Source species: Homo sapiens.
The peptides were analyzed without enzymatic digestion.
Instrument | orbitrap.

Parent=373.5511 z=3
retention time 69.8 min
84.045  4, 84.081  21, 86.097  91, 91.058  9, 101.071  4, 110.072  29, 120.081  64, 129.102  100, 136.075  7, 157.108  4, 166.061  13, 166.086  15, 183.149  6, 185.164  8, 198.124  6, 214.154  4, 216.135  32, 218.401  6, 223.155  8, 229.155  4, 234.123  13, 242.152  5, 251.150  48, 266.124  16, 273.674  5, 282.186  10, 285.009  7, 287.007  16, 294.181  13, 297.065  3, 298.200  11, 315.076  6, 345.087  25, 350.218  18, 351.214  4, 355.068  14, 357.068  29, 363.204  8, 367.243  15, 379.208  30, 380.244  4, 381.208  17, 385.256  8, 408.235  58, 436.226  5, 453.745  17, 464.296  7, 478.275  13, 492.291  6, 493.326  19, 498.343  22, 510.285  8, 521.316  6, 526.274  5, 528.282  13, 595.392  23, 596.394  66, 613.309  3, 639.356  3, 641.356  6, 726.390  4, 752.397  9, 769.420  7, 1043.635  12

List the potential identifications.
VLHQIFSKF
P(correct): 0.99

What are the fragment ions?
Q-NH3 immonium at 84.045, K-NH3 immonium at 84.081, L/I immonium at 86.097, Q immonium at 101.071, H immonium at 110.072, F immonium at 120.081, y1 at 166.086, a2 at 185.164, y2 at 294.181, b3 at 350.218, y3-H2O at 363.204, LHQ internal at 379.208, y3 at 381.208, y7++ at 453.745, b4 at 478.275, LHQI internal at 492.291, y8++ at 510.285, HQIF internal at 526.274, y4 at 528.282, y5 at 641.356, y6-NH3 at 752.397, y6 at 769.420

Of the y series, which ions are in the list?
y1, y2, y3, y4, y5, y6, y7 and y8.